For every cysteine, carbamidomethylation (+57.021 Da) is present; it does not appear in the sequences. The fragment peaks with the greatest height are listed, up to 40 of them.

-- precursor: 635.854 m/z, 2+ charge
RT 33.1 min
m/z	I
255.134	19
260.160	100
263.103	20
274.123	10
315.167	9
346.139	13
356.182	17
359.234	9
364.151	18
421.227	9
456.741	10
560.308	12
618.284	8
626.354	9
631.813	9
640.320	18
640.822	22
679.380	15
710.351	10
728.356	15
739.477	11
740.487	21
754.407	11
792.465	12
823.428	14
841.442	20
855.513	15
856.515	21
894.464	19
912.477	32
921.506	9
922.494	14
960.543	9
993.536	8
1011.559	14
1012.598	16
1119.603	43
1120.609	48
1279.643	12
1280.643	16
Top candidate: ASVQGGDLLAVLQ
Confidence in the match: probable, 90%
Close rivals: none in contention
Modifications: none | Formula: C55H95N15O19 | Explained intensity: 32% | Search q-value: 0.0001 | Source protein: Pyruvate carboxylase (BHS09_19170, A0AAE6KWV4) | Precursor neutral mass: 1269.693 Da | Residues the ladder does not order: A1-L8, L12-Q13
Fragment assignments: 260.160 = y2, 912.477 = b10, 841.442 = b9, 894.464 = b10-H2O, 728.356 = b8, 823.428 = b9-H2O, 710.351 = b8-H2O, 315.167 = int. SVQ, 993.536 = b11-H2O
Further peaks fit a co-eluting peptide: DFTFICPTEIAEFGKK (3+, m/z 634.98): 263.103 = b2, 364.151 = b3, 679.380 = y6, 792.465 = y7, 921.506 = y8, 1119.603 = y10, 1279.643 = y11

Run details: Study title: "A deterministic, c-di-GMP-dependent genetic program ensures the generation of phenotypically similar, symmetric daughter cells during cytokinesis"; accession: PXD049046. The sample analysed here came from Myxococcus xanthus. Conditions of this sample: material: cells; treatment: biotin 100 µM and cephalexin 35 µg/ml; time: 4 h; medium: 1% CTT liquid medium; extract: streptavidin enrichment of biotinylated proteins, on-bead tryptic digest. The protein sample was treated with trypsin for digestion. Instrument: Orbitrap Exploris 480, HCD.